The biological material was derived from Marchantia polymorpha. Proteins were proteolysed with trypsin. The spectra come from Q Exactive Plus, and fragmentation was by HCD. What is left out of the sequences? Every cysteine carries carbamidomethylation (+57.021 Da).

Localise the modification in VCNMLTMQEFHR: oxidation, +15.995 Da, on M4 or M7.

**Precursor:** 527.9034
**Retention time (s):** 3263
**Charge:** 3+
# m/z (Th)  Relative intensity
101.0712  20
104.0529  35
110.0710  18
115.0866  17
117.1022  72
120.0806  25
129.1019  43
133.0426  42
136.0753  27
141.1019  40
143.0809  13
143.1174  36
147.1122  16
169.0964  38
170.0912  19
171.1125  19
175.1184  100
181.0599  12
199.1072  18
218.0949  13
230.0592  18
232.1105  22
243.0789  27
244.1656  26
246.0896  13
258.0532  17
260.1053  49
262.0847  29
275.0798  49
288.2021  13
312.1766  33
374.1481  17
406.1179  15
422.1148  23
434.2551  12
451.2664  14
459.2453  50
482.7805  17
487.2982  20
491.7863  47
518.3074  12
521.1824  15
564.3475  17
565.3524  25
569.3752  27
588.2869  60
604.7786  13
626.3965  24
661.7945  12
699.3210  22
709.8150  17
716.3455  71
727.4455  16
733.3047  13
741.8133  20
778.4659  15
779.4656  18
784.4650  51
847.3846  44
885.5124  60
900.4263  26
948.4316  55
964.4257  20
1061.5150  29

With the modification on M4 there is a fit to y6 at 847.3846, y7 at 948.4316 and y8 at 1061.5150; with it on M7 there is not. The site is M4, and the peptide is written VCNM(ox)LTMQEFHR.

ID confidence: firm
Matched peaks: 175.1184 -> y1, 716.3455 -> y5, 588.2869 -> y4, 948.4316 -> y7, 459.2453 -> y3, 260.1053 -> b2, 847.3846 -> y6, 133.0426 -> Imm-C(cam), 104.0529 -> Imm-M, 312.1766 -> y2, 1061.5150 -> y8, 120.0806 -> Imm-F, 422.1148 -> int(CNM(ox)), 699.3210 -> y5-NH3, 232.1105 -> a2, 741.8133 -> y11^2+, 101.0712 -> Imm-Q, 110.0710 -> Imm-H, 709.8150 -> y11-CH4SO^2+, 374.1481 -> b3, 521.1824 -> b4, 733.3047 -> y11-NH3^2+, 604.7786 -> y9^2+, 661.7945 -> y10^2+